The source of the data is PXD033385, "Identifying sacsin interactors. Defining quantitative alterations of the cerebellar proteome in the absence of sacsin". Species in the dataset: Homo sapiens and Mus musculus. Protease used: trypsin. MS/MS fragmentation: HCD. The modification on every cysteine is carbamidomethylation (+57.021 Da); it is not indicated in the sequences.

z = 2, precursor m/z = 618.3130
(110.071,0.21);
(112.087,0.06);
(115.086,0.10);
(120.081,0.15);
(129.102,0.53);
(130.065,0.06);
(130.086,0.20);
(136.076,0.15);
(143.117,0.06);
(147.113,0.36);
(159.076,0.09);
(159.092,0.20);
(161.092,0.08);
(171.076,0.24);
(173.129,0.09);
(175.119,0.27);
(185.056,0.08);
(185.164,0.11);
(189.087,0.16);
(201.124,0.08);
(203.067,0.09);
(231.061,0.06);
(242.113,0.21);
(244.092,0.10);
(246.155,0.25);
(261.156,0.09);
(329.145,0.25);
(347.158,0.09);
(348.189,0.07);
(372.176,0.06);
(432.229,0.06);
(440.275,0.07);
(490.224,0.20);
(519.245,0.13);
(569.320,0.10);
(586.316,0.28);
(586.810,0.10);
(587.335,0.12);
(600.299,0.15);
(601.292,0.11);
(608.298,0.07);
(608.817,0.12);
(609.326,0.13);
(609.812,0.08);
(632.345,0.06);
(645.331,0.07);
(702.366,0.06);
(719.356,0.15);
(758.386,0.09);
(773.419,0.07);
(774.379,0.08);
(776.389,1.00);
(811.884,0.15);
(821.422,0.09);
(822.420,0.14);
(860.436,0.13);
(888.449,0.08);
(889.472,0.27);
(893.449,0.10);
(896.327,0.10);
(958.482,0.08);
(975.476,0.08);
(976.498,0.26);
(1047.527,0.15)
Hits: {"M(ox)REIVGWSNK": "probable"}
Modifications: oxidation on M1 | Molecular formula: C53H86N16O16S | Share of listed intensity explained: 23% | Bonds covered: 5 of 9 | From protein: Glutamate decarboxylase 1 (Gad1, P48318) | Organism: Mus musculus
Marked peaks:
y1: 147.11
y2: 261.16
y3: 348.19
b5: 645.33
b6: 702.37
b7: 888.45
b8: 975.48
y1-18: 129.10
y1-17: 130.09
p-64(2+): 586.32
p-17(2+): 609.81
R-17 immonium: 112.09
W immonium: 159.09